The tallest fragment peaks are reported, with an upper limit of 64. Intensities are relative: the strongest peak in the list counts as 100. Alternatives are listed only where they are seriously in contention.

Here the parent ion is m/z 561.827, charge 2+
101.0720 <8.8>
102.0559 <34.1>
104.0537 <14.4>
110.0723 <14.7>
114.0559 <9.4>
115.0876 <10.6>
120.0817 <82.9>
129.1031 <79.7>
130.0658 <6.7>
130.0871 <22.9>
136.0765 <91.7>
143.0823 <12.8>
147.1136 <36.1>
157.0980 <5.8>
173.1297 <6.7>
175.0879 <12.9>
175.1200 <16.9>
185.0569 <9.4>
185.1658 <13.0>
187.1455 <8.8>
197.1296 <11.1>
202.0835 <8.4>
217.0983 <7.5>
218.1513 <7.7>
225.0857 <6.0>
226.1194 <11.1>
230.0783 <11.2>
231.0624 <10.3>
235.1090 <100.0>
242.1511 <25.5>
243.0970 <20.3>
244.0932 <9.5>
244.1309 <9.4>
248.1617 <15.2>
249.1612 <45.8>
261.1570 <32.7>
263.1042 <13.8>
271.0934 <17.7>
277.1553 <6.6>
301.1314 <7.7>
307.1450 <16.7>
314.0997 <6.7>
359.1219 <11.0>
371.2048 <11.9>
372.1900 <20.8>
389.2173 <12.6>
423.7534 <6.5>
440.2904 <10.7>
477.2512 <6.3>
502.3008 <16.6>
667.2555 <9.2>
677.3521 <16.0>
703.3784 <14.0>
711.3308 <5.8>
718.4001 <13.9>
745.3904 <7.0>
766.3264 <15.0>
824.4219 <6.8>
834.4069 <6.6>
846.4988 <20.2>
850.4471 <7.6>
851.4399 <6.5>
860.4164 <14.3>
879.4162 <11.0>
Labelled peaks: [(102.0559, "immonium E"), (129.1031, "y1-H2O"), (130.0871, "y1-NH3"), (136.0765, "immonium Y"), (147.1136, "y1"), (248.1617, "y2"), (249.1612, "a2"), (277.1553, "b2"), (423.7534, "y7^2+"), (718.4001, "y6"), (745.3904, "b6-NH3"), (846.4988, "y7")]
Best candidate: YLKDEILTK
Conf.: 99%
Modifications: none
Calculated mass: 1121.6332 Da
Cleavages seen: 4 of 8
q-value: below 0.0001
Protein: Mitochondrial peculiar membrane protein 1 (CAALFM_CR03120WA, A0A1D8PSE0)
Position in protein: 180-188
Species: Candida albicans
Observed mass: 1121.639 Da
Stretches of unproven order: Y1-L2, D4-L7
Another precursor seems to contribute: AAVIVDNMC[+57.0215]K (2+), giving b2 143.0823, b3 242.1511, y2 307.1450, y5 667.2555, y6 766.3264, y7 879.4162

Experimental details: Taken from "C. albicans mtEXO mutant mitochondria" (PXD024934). The sample material stems from Candida albicans. The sample: material: isolated mitochondria; extract: FASP trypsin digest. Proteolysis was carried out with trypsin. Recorded with HCD fragmentation (instrument: LTQ Orbitrap Elite).